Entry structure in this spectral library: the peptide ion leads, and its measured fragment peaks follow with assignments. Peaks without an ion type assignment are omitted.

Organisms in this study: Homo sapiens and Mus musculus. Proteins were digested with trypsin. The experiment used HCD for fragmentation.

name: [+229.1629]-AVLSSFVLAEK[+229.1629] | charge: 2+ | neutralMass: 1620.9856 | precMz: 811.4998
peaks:
mz=120.080 | abundance=5 | label=imm(F) / mz=230.170 | abundance=100 | label=whole tag / mz=273.212 | abundance=22 | label=a1 / mz=301.208 | abundance=61 | label=b1 / mz=322.140 | abundance=3 | label=internal-SSF /
mz=372.281 | abundance=21 | label=a2 / mz=376.276 | abundance=47 | label=y1 / mz=400.276 | abundance=61 | label=b2 / mz=485.366 | abundance=6 | label=a3 / mz=487.307 | abundance=3 | label=y2-18 /
mz=505.320 | abundance=24 | label=y2 / mz=513.360 | abundance=36 | label=b3 / mz=576.356 | abundance=33 | label=y3 / mz=582.383 | abundance=3 | label=b4-18 / mz=600.393 | abundance=20 | label=b4 /
mz=659.427 | abundance=5 | label=a5 / mz=669.414 | abundance=9 | label=b5-18 / mz=687.424 | abundance=23 | label=b5 / mz=689.440 | abundance=29 | label=y4 / mz=788.506 | abundance=16 | label=y5 /
mz=802.493 | abundance=5 | label=precursor-18^2 / mz=806.499 | abundance=9 | label=a6 / mz=816.481 | abundance=12 | label=b6-18 / mz=834.493 | abundance=30 | label=b6 / mz=905.563 | abundance=4 | label=a7 /
mz=933.561 | abundance=33 | label=b7 / mz=1022.609 | abundance=10 | label=y7 / mz=1046.645 | abundance=17 | label=b8 / mz=1109.642 | abundance=19 | label=y8 / mz=1117.681 | abundance=10 | label=b9 /
mz=1222.726 | abundance=16 | label=y9 / mz=1246.727 | abundance=8 | label=b10 / mz=1321.793 | abundance=7 | label=y10
Certainty: firm, 99%

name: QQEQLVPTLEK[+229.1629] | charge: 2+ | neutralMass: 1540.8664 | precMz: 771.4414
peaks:
mz=230.169 | abundance=22 | label=whole tag / mz=239.113 | abundance=10 | label=b2-18 / mz=240.097 | abundance=25 | label=b2-17 / mz=242.148 | abundance=2 | label=internal-QL / mz=257.124 | abundance=6 | label=b2 /
mz=258.107 | abundance=16 | label=internal-QE / mz=353.181 | abundance=4 | label=internal-EQL-18 / mz=368.156 | abundance=9 | label=b3-18 / mz=369.140 | abundance=20 | label=b3-17 / mz=371.192 | abundance=4 | label=internal-EQL /
mz=376.275 | abundance=21 | label=y1 / mz=386.166 | abundance=14 | label=b3 / mz=408.752 | abundance=2 | label=y5^2 / mz=496.214 | abundance=12 | label=b4-18 / mz=497.199 | abundance=15 | label=b4-17 /
mz=505.318 | abundance=13 | label=y2 / mz=514.223 | abundance=3 | label=b4 / mz=609.299 | abundance=7 | label=b5-18 / mz=610.283 | abundance=8 | label=b5-17 / mz=618.400 | abundance=10 | label=y3 /
mz=708.366 | abundance=4 | label=b6-18 / mz=719.449 | abundance=8 | label=y4 / mz=762.434 | abundance=2 | label=precursor-18^2 / mz=798.491 | abundance=5 | label=y5-18 / mz=816.501 | abundance=100 | label=y5 /
mz=915.570 | abundance=14 | label=y6 / mz=1028.651 | abundance=4 | label=y7
Certainty: firm, 99%